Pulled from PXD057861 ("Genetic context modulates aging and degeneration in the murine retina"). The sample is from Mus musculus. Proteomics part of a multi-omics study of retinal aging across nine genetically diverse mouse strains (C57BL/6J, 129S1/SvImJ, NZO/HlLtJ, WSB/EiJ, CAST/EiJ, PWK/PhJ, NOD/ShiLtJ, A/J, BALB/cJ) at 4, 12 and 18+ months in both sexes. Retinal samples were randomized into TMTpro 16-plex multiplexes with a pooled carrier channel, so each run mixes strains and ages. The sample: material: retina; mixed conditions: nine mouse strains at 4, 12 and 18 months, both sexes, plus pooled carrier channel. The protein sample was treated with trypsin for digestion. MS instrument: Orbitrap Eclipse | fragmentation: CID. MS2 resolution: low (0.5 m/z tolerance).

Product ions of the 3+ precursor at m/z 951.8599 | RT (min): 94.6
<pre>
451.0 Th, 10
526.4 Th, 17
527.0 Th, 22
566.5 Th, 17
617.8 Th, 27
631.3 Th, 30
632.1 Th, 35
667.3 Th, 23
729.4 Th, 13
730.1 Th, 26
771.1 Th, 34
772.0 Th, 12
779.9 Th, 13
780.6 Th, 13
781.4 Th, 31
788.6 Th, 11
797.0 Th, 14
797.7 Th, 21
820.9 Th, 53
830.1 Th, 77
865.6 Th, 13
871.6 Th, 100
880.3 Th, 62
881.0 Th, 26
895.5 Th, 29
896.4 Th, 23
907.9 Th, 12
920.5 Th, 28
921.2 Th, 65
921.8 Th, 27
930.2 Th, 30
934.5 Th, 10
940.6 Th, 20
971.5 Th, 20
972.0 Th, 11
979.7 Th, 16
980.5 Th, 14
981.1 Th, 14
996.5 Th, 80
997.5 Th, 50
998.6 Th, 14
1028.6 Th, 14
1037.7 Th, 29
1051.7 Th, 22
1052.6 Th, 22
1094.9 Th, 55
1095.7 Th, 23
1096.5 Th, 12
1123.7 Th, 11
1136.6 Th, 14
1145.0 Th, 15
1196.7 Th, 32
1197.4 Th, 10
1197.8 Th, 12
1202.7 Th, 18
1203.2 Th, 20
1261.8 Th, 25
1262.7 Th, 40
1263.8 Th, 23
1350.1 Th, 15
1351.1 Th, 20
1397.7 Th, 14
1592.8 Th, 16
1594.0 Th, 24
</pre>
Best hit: [+304.2071]-IYFHGEPIPVTVTVTNNTDK[+304.2071]
Chance of being right: 0.99
Theoretical neutral mass: 2852.5569 Da
Precursor error: +0.3 ppm
Share of listed intensity explained: 33%
Bonds covered: 12 of 19
Source protein: S-arrestin (Sag, P20443)
Position in protein: 214-233
Order not shown by the fragments: I1-H4, G5-E6, P7-I8, P9-V10, D19-K20
Fragment assignments:
<pre>
451.0 Th, 10 none
526.4 Th, 17 b6++
527.0 Th, 22 none
566.5 Th, 17 y2
617.8 Th, 27 none
631.3 Th, 30 b8++
632.1 Th, 35 none
667.3 Th, 23 y3
729.4 Th, 13 b10++
730.1 Th, 26 none
771.1 Th, 34 b11-H2O++
772.0 Th, 12 none
779.9 Th, 13 b11++
780.6 Th, 13 none
781.4 Th, 31 y4
788.6 Th, 11 none
797.0 Th, 14 y12++
797.7 Th, 21 none
820.9 Th, 53 none
830.1 Th, 77 none
865.6 Th, 13 b4
871.6 Th, 100 none
880.3 Th, 62 b13++
881.0 Th, 26 none
895.5 Th, 29 y5
896.4 Th, 23 none
907.9 Th, 12 none
920.5 Th, 28 none
921.2 Th, 65 none
921.8 Th, 27 none
930.2 Th, 30 none
934.5 Th, 10 none
940.6 Th, 20 none
971.5 Th, 20 none
972.0 Th, 11 none
979.7 Th, 16 none
980.5 Th, 14 none
981.1 Th, 14 none
996.5 Th, 80 y6
997.5 Th, 50 y6 isotope
998.6 Th, 14 none
1028.6 Th, 14 none
1037.7 Th, 29 none
1051.7 Th, 22 b6
1052.6 Th, 22 none
1094.9 Th, 55 none
1095.7 Th, 23 none
1096.5 Th, 12 none
1123.7 Th, 11 none
1136.6 Th, 14 none
1145.0 Th, 15 b18++
1196.7 Th, 32 y8
1197.4 Th, 10 none
1197.8 Th, 12 none
1202.7 Th, 18 none
1203.2 Th, 20 none
1261.8 Th, 25 b8
1262.7 Th, 40 none
1263.8 Th, 23 none
1350.1 Th, 15 none
1351.1 Th, 20 none
1397.7 Th, 14 none
1592.8 Th, 16 y12
1594.0 Th, 24 none
</pre>